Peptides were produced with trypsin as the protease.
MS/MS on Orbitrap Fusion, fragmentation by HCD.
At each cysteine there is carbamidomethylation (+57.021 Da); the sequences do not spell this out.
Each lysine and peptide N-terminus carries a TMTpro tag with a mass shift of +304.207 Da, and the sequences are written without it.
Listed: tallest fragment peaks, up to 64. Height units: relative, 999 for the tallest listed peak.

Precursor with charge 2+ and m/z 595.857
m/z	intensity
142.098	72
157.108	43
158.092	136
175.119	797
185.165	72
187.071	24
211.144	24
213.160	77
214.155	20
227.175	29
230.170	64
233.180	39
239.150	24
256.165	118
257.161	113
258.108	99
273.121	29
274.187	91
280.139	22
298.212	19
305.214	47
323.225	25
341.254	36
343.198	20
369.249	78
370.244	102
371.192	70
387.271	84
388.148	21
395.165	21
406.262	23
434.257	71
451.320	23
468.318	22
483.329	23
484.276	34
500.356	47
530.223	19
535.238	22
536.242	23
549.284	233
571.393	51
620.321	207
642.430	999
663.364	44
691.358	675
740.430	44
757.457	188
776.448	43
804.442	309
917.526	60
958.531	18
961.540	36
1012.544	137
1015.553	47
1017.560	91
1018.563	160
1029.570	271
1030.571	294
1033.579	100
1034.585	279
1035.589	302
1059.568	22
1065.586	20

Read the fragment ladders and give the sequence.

The precursor at m/z 595.857 with charge 2+ has a neutral mass of 1189.699 Da.

We read the y series from the C-terminus, starting from water plus a proton (19.018):
y1 175.119: +156.101 = R
y2 274.187: +99.068 = V
y3 387.271: +113.084 = L/I
y4 500.356: +113.085 = L/I
y5 571.393: +71.037 = A
y6 642.430: +71.037 = A
y7 757.457: +115.027 = D
Gap from the last y ion to MH+: 433.25 = E with the terminal +304.21

b series, N-terminal residue first, counted from a proton (1.007):
b1 434.257: +433.250 = E with the terminal +304.21
b2 549.284: +115.027 = D
b3 620.321: +71.037 = A
b4 691.358: +71.037 = A
b5 804.442: +113.084 = L/I
b6 917.526: +113.084 = L/I
MH+ - H2O - last b ion: 255.17 = a mass that would fit R + V

It matches EDAAILVR, which is 1189.699 Da by calculation. The steps do not tell L from I, so the letters chosen there are not shown by the ladders.

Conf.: 99%
Ions assigned:
157.108 → y1-H2O
158.092 → y1-NH3
175.119 → y1
185.165 → LV-CO internal
187.071 → DA internal
213.160 → LV internal
227.175 → IL internal
256.165 → AAI internal
257.161 → y2-NH3
258.108 → DAA internal
274.187 → y2
298.212 → AIL internal
305.214 → cleaved tag
369.249 → AAIL internal
370.244 → y3-NH3
371.192 → DAAI internal
387.271 → y3
406.262 → a1
434.257 → b1
483.329 → y4-NH3
500.356 → y4
549.284 → b2
571.393 → y5
620.321 → b3
642.430 → y6
663.364 → a4
691.358 → b4
740.430 → y7-NH3
757.457 → y7
776.448 → a5
804.442 → b5
917.526 → b6